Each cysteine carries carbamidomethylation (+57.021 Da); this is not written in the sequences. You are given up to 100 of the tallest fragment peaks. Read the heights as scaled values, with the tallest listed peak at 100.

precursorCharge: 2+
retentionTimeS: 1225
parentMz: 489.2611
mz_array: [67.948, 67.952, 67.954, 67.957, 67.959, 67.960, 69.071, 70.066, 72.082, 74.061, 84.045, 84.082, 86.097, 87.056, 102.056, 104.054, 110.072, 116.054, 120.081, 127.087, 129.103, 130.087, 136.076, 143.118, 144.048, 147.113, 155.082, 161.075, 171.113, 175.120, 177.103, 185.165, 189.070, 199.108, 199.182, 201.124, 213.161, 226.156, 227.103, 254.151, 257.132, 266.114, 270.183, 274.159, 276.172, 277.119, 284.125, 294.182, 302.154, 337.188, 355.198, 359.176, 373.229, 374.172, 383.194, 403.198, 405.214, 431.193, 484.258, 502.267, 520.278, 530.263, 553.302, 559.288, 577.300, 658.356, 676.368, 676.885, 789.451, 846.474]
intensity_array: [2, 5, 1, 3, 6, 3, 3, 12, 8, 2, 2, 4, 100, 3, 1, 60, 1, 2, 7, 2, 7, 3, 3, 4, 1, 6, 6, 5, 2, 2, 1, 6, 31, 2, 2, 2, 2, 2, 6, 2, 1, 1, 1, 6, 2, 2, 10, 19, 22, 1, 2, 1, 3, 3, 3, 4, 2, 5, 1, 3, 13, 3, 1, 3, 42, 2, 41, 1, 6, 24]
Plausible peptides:
1) MGIVGPEFK 0.99
Modifications: none
Chemical formula: C45H72N10O12S
Protein's organism: Homo sapiens
Identified fragments: 70.066 -> imm P, 72.082 -> imm V, 84.045 -> imm E-H2O, 84.082 -> imm K-NH3, 86.097 -> imm L/I, 102.056 -> imm E, 104.054 -> imm M, 120.081 -> imm F, 127.087 -> internal GP-CO, 129.103 -> y1-H2O, 130.087 -> y1-NH3, 143.118 -> internal GI-CO, 147.113 -> y1, 155.082 -> internal GP, 161.075 -> a2, 171.113 -> internal GI, 185.165 -> internal IV-CO, 189.070 -> b2, 199.108 -> internal PE-CO, 213.161 -> internal IV, 227.103 -> internal PE, 254.151 -> internal VGP, 266.114 -> internal GPE-H2O, 270.183 -> internal GIV, 274.159 -> a3, 276.172 -> y2-H2O, 277.119 -> internal EF, 284.125 -> internal GPE, 294.182 -> y2, 302.154 -> b3, 374.172 -> internal PEF, 383.194 -> internal VGPE, 405.214 -> y3-H2O, 431.193 -> internal GPEF, 502.267 -> y4-H2O, 520.278 -> y4, 559.288 -> y5-H2O, 577.300 -> y5, 658.356 -> y6-H2O, 676.368 -> y6, 789.451 -> y7, 846.474 -> y8

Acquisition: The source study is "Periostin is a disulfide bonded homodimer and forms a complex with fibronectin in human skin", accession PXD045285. Sampled organism(s): Homo sapiens. Experimental condition: material: skin; fraction: upper gel band. Enzyme: trypsin. Which instrument and fragmentation? Orbitrap Eclipse and HCD.